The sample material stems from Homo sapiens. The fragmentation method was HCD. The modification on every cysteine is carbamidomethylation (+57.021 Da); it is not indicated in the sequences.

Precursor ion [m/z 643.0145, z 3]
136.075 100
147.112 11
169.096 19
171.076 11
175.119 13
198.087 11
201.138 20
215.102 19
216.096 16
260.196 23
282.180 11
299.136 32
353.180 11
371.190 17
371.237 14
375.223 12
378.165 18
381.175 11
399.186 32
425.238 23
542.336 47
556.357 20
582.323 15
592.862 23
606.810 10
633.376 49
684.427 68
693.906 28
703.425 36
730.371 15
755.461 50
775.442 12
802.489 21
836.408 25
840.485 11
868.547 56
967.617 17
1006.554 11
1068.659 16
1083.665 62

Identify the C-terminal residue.
Arginine, i.e. R.

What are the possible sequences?
VDYYTTTPALVFGKPVR [high]

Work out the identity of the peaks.
175.119 -> y1+, 371.237 -> y3+, 556.357 -> y5+, 703.425 -> y6+, 802.489 -> y7+, 1083.665 -> y10+, 542.336 -> y10++, 592.862 -> y11++, 693.906 -> y13++, 775.442 -> y14++, 215.102 -> b2+, 378.165 -> b3+, 169.096 -> PA internal, 282.180 -> PAL internal, 371.190 -> TTPA internal, 136.075 -> imm(Y)